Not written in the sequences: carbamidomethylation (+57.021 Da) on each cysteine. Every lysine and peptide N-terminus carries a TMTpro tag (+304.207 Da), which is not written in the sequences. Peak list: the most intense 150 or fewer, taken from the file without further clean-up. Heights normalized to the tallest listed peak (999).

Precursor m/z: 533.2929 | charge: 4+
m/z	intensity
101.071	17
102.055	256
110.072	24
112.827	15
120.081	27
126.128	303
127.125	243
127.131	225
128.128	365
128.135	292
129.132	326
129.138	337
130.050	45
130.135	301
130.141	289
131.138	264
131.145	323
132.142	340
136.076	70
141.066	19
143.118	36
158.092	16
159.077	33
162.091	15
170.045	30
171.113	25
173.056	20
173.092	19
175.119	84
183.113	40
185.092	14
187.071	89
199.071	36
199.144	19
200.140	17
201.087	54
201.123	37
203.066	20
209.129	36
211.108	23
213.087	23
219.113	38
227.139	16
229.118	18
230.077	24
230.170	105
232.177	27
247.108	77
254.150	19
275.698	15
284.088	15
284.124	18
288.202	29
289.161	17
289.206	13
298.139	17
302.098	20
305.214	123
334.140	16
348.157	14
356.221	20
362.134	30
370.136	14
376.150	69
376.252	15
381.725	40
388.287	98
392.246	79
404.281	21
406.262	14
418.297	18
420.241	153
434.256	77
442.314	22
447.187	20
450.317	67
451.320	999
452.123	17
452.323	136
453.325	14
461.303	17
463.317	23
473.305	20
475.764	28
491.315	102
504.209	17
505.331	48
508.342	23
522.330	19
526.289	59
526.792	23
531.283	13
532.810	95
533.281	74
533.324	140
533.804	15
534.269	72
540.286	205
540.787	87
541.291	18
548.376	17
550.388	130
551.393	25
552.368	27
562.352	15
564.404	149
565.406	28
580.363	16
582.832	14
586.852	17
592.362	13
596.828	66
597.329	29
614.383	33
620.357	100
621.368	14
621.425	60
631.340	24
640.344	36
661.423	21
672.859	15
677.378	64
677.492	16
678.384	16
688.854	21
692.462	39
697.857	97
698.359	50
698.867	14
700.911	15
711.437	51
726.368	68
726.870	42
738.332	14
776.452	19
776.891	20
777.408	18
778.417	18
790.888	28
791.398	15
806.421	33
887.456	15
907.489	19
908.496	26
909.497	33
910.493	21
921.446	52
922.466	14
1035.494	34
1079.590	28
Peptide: RVSDTSELSDGEVK (99%)
Formula: C77[13C]14H154N20[15N]4O33 | Backbone bonds with an ion: 9 of 13 | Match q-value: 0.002 | Neutral mass: 2129.142 Da | Order not shown by the fragments: R1-D4, T5-S6
Assignments:
451.32 y1
550.39 y2
275.70 y2 2+
381.73 b4 2+
475.76 b6 2+
540.29 b7 2+
596.83 b8 2+
640.34 b9 2+
697.86 b10 2+
726.37 b11 2+
790.89 b12 2+
661.42 y3-H2O
776.89 y12-H2O 2+
531.28 b7-H2O 2+
631.34 b9-H2O 2+
688.85 b10-H2O 2+
284.09 internal-DGE-H2O
302.10 internal-DGE
102.06 immonium E
305.21 intact tag
126.13 reporter ion
127.13 reporter ion
127.13 reporter ion
128.13 reporter ion
128.14 reporter ion
129.13 reporter ion
129.14 reporter ion
130.14 reporter ion
130.14 reporter ion
131.14 reporter ion
131.15 reporter ion
132.14 reporter ion
452.32 y1 13C
453.33 y1 13C2
540.79 b7 2+ 13C
541.29 b7 2+ 13C2
551.39 y2 13C
597.33 b8 2+ 13C
698.36 b10 2+ 13C
698.87 b10 2+ 13C2
726.87 b11 2+ 13C

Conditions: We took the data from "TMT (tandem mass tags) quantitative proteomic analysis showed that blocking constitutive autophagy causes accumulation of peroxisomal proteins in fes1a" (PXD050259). The specimen is from Arabidopsis thaliana. The sample: material: seedlings; medium: MS solid medium. The protein sample was treated with trypsin for digestion. Acquisition details: instrument Q Exactive HF, fragmentation HCD.